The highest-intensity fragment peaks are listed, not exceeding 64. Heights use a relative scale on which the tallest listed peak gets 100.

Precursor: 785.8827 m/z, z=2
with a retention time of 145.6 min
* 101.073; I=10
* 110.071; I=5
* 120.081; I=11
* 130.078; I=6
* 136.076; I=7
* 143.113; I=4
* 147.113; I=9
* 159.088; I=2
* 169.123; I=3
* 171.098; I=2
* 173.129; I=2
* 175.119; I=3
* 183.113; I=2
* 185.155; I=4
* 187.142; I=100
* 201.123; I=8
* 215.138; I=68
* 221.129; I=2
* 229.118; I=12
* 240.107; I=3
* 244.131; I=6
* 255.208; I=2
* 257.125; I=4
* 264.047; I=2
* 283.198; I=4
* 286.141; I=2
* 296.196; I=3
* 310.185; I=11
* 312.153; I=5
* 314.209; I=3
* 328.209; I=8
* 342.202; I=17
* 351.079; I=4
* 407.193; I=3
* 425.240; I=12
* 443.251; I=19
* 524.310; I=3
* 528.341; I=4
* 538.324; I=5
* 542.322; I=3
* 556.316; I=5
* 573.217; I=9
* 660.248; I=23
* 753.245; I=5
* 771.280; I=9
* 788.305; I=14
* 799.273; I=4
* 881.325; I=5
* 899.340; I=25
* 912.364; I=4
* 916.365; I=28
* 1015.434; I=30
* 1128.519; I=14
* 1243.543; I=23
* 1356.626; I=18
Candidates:
* TLLDLVQQSC(mmts)NYK	very high, 99%
Modified residues: methylthio (MMTS) blocking on C10
Theoretical neutral mass: 1569.7531 Da
Precursor error: -1.4 ppm
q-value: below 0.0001
Observed mass: 1569.751 Da
Peak annotations: y1 (147.113); y4 (573.217); y5 (660.248); y6 (788.305); y7 (916.365); y8 (1015.434); y9 (1128.519); y10 (1243.543); y11 (1356.626); b2 (215.138); b4 (443.251); y3-NH3 (407.193); y6-NH3 (771.280); y7-NH3 (899.340); b4-H2O (425.240); b5-H2O (538.324); a2 (187.142); int. LD-CO (201.123); int. LD (229.118); int. QQ (257.125); int. C(mmts)N (264.047); int. LLD (342.202); int. SC(mmts)N (351.079); immonium Y (136.076)

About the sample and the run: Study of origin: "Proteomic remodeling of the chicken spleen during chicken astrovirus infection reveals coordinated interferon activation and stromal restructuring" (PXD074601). The sample comes from Gallus gallus. Sample conditions: strain: specific-pathogen-free White Leghorn; material: spleen; time: 4 days post-infection. The digesting enzyme was trypsin. Recorded on Q Exactive.